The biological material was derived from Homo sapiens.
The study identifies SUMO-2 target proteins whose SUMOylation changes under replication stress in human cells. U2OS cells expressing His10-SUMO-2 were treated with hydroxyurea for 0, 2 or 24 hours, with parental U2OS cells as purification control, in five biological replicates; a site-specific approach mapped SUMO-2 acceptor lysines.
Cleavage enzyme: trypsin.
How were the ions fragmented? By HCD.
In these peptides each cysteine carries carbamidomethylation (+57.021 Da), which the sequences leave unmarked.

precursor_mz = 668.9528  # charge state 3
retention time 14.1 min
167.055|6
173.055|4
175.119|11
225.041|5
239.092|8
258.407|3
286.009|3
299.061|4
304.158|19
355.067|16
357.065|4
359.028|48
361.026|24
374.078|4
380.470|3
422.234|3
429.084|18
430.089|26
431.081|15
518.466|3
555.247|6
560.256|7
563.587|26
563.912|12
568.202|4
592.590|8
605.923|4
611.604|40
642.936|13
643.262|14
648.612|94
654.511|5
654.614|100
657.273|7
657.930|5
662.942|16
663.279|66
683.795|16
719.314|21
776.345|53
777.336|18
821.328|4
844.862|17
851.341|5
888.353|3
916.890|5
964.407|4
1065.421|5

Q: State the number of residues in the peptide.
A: It contains 17 residues.

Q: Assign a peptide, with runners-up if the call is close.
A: (carb)-EGSHNAQEQMSSSREER
Certainty: 99%

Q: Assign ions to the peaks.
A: y1 = 175.119, y2 = 304.158, y9^2 = 555.247, y11^2 = 683.795, y12^2 = 719.314, y13^2 = 776.345, y14^2 = 844.862, y15^3 = 592.590, y16^2 = 916.890, b1 = 173.055, b5 = 568.202, b15^2 = 851.341, y8-NH3 = 964.407, prec-H2O^3 = 662.942, prec-NH3^3 = 663.279